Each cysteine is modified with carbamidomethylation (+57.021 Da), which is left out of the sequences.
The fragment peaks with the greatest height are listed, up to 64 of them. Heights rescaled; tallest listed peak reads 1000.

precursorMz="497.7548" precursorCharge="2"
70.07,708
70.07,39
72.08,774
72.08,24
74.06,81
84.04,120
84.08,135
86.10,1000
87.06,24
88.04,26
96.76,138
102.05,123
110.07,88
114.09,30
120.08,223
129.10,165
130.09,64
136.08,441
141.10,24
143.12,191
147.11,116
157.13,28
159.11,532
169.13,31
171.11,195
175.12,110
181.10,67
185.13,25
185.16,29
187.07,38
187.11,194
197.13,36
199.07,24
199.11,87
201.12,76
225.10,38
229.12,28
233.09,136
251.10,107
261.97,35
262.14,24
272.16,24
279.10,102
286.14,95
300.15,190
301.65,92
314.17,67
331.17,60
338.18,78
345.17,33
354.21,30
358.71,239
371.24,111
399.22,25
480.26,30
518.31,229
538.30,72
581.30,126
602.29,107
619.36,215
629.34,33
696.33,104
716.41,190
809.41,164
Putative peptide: YDPTFPVR
Probability: 95%
PTMs: none
Elemental formula: C47H67N11O13
Monoisotopic mass: 993.4920 Da
Cleavages seen: 5 of 7
Measured neutral mass: 993.495 Da
Annotated peaks:
70.07  imm(P)
72.08  imm(V)
74.06  imm(T)
88.04  imm(D)
120.08  imm(F)
136.08  imm(Y)
175.12  y1
251.10  a2
279.10  b2
354.21  y3-NH3
358.71  y6^2+
371.24  y3
518.31  y4
619.36  y5
716.41  y6
Likely co-fragmented peptide: SVLDTSFAR, charge 2, m/z 498.26; its peaks: b2 187.11, y4 480.26, y5 581.30, y6 696.33, y7 809.41

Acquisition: The sample was prepared from Trichoplax sp. H2. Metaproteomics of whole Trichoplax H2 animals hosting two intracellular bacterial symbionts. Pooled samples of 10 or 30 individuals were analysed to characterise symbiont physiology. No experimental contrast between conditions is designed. Experimental condition: material: whole animals. The protease used was trypsin. Instrument: Q Exactive (fragmentation by HCD).